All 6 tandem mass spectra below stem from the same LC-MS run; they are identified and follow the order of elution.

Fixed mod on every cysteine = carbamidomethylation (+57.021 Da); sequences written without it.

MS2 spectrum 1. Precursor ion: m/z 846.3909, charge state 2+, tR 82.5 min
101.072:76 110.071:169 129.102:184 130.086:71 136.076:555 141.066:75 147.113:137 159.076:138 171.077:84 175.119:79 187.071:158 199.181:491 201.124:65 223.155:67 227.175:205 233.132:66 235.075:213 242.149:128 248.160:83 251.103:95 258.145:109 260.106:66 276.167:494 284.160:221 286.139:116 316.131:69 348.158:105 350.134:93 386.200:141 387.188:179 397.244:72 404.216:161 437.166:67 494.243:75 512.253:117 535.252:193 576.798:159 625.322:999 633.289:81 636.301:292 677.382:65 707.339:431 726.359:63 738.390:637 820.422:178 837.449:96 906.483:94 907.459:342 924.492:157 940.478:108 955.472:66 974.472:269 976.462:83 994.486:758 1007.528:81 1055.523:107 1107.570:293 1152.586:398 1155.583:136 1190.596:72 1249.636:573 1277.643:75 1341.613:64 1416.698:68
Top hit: GEYSM[Oxidation]LSSIATMQEK at M+1
P(correct): 99%
Peaks accounted for: {"101.07": "imm(Q)", "129.10": "y1-H2O", "130.09": "y1-NH3", "136.08": "imm(Y)", "147.11": "y1", "159.08": "a2", "187.07": "b2", "258.15": "y2-H2O", "348.16": "internal SM[Oxidation]L", "350.13": "b3", "386.20": "y3-H2O", "387.19": "y3-NH3", "404.22": "y3", "437.17": "b4", "535.25": "y4", "633.29": "b6-CH4SO", "636.30": "y5", "707.34": "y6", "820.42": "y7", "907.46": "y8", "994.49": "y9", "1107.57": "y10", "1277.64": "y12-CH4SO"}

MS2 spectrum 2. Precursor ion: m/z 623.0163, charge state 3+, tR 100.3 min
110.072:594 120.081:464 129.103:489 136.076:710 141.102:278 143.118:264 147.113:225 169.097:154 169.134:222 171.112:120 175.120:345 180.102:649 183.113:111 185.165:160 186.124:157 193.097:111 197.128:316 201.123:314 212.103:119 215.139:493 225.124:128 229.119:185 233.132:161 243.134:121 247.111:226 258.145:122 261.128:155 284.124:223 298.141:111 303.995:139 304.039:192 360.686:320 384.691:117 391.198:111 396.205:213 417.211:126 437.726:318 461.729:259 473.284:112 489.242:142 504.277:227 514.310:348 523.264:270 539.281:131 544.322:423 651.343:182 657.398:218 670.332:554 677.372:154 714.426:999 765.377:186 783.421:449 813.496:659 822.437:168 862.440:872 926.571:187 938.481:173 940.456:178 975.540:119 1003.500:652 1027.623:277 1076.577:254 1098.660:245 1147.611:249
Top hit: LM[Oxidation]EQIHATIVGIAQGLR at M+1
P(correct): 99%
Peaks accounted for: {"110.07": "imm(H)", "175.12": "y1", "197.13": "b2-CH4SO", "233.13": "a2", "261.13": "b2", "384.69": "b6 2+", "461.73": "b8-H2O 2+", "473.28": "y4", "514.31": "y10 2+", "544.32": "y5", "657.40": "y6", "714.43": "y7", "813.50": "y8", "926.57": "y9", "940.46": "b8", "1027.62": "y10", "1098.66": "y11"}

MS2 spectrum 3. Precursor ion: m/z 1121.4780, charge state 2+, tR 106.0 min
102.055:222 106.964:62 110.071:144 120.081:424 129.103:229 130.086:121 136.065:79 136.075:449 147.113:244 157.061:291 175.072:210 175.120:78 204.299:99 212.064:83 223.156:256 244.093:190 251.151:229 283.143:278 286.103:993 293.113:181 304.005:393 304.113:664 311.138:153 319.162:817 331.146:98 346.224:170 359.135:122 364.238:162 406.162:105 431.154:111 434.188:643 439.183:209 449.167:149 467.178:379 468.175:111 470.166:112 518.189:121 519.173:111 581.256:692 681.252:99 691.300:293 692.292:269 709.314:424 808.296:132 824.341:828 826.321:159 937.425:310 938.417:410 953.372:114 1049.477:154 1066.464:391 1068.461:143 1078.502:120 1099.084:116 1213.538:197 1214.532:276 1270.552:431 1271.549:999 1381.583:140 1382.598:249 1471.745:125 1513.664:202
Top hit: SSEYFNNQGFEIDQFDGDK at M+2
P(correct): 98%
Peaks accounted for: {"102.06": "imm(E)", "120.08": "imm(F)", "129.10": "y1-H2O", "130.09": "y1-NH3", "136.08": "imm(Y)", "147.11": "y1", "157.06": "b2-H2O", "175.07": "b2", "244.09": "internal DQ", "283.14": "internal YF-CO", "286.10": "b3-H2O", "293.11": "internal EY", "304.11": "b3", "311.14": "internal YF", "319.16": "y3", "434.19": "y4", "439.18": "a4", "449.17": "b4-H2O", "467.18": "b4", "581.26": "y5", "691.30": "y6-H2O", "692.29": "y6-NH3", "709.31": "y6", "824.34": "y7", "937.43": "y8", "1066.46": "y9", "1213.54": "y10", "1214.53": "y10 isotope", "1270.55": "y11", "1271.55": "y11 isotope", "1381.58": "y12-NH3", "1382.60": "y12-NH3 isotope"}

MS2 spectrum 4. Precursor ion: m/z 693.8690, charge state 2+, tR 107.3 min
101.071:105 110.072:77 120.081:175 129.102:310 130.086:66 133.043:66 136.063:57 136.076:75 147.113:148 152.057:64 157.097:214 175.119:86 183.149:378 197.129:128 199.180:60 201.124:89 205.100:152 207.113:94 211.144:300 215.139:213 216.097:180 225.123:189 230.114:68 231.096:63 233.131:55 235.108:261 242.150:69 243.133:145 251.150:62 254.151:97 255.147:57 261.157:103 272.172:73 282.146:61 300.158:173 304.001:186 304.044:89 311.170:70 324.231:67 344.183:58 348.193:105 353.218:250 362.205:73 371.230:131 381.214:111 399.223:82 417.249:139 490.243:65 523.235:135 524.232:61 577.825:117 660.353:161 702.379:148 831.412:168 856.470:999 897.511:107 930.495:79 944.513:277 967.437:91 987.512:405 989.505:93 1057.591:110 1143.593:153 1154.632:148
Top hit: ELGVMPVGLSMPR at M+1
P(correct): 99%
Peaks accounted for: {"175.12": "y1", "215.14": "a2", "225.12": "b2-H2O", "243.13": "b2", "254.15": "internal PVG", "255.15": "y2-NH3", "272.17": "y2", "282.15": "b3-H2O", "300.16": "b3", "371.23": "a4", "381.21": "b4-H2O", "399.22": "b4", "490.24": "y4", "660.35": "y6", "856.47": "y8", "987.51": "y9", "1143.59": "y11"}

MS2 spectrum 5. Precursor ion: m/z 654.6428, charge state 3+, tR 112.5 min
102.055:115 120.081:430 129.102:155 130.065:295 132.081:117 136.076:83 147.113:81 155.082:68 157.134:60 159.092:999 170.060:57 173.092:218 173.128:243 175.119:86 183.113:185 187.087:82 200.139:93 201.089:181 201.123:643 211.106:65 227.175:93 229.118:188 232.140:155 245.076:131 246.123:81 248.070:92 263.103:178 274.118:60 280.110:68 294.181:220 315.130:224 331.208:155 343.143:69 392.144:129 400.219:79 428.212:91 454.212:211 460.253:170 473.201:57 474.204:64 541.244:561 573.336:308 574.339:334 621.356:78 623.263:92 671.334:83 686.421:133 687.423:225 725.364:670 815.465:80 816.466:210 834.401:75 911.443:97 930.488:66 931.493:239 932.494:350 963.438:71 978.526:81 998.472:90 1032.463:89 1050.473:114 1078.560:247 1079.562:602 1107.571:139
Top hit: AENIKDYESWALSCFK at M+1
P(correct): 99%
Peaks accounted for: {"102.06": "imm(E)", "120.08": "imm(F)", "129.10": "y1-H2O", "136.08": "imm(Y)", "147.11": "y1", "159.09": "imm(W)", "173.09": "a2", "201.09": "b2", "294.18": "y2", "315.13": "b3", "400.22": "a4", "428.21": "b4", "454.21": "y3", "541.24": "y4", "671.33": "b6", "725.36": "y6", "834.40": "b7", "911.44": "y7", "963.44": "b8", "998.47": "y8", "1032.46": "b9-H2O", "1050.47": "b9"}

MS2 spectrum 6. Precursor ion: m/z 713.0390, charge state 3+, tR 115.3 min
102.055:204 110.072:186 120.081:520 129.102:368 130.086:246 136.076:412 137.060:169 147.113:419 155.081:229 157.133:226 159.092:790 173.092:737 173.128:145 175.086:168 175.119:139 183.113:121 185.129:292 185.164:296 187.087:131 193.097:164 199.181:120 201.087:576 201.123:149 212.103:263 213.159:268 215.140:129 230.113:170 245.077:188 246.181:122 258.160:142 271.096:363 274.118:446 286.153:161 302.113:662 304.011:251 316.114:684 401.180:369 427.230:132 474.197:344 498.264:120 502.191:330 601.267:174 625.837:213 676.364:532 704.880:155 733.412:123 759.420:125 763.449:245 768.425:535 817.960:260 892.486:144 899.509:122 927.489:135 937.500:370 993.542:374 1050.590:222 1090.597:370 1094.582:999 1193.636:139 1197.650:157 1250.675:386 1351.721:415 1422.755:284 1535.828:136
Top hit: AEDWVIATGVTTEVRDFVK at M+1
P(correct): 99%
Peaks accounted for: {"102.06": "imm(E)", "120.08": "imm(F)", "129.10": "y1-H2O", "130.09": "y1-NH3", "147.11": "y1", "157.13": "internal IA-CO", "159.09": "imm(W)", "173.09": "a2", "173.13": "internal VT-CO", "183.11": "internal VT-H2O", "185.13": "internal IA", "185.16": "internal VI-CO", "201.09": "b2", "201.12": "internal VT", "212.10": "internal ATG-H2O", "213.16": "internal VI", "230.11": "internal ATG", "245.08": "internal ED", "246.18": "y2", "258.16": "internal WV-CO", "274.12": "internal DW-CO", "286.15": "internal WV", "302.11": "internal DW", "316.11": "b3", "401.18": "internal DWV", "474.20": "a4", "502.19": "b4", "601.27": "b5", "625.84": "y11 2+", "676.36": "y12 2+", "759.42": "y14-H2O 2+", "763.45": "y6", "768.43": "y14 2+", "817.96": "y15 2+", "892.49": "y7", "993.54": "y8", "1094.58": "y9", "1193.64": "y10", "1250.68": "y11", "1351.72": "y12", "1422.76": "y13", "1535.83": "y14"}

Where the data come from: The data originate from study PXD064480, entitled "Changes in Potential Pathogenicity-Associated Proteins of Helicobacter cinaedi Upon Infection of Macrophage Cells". The material is from Helicobacter cinaedi CCUG 18818 = ATCC BAA-847. Recorded for this sample: strain: ATCC BAA-847. The proteins had been digested by trypsin. Data acquired on Q Exactive HF.